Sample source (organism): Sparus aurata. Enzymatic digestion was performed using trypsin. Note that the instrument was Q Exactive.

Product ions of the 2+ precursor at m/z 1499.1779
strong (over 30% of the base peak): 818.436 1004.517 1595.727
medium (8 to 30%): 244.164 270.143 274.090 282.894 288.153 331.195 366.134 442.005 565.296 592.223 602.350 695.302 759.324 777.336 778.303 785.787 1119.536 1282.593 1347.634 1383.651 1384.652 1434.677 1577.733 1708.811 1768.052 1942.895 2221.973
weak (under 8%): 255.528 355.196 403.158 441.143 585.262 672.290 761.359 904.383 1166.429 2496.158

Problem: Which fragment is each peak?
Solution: 244.164 = y2 +PK | 331.195 = y3 +S | 565.296 = y5 +SF | 818.436 = y8 +PGV | 1004.517 = y9 +W | 1119.536 = y10 +D | 1282.593 = y11 +Y | 1383.651 = y12 +T | 1595.727 = y14 +PD | 1708.811 = y15 +L | 1942.895 = y17 +SF | 288.153 = b3 +STV | 777.336 = b7 | 1577.733 = y14-H2O | 270.143 = b3-H2O | 672.290 = b6-H2O | 759.324 = b7-H2O | 403.158 = WDT internal | 592.223 = PDTYD internal | 778.303 = PDTYDW internal | 1384.652 = y12 iso1

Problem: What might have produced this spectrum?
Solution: STVWDTSYDSFLPDTYDWPGVSFSPK - 0.99

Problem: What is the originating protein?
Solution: Malic enzyme (ME2, A0A671UBY2), residues 557 to 582.

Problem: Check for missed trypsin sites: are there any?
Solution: Count: 0.

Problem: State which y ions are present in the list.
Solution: y2, y3, y5, y8, y9, y10, y11, y12, y14, y15 and y17.

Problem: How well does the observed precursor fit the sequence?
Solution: Computed m/z 1499.1769, giving +0.7 ppm error.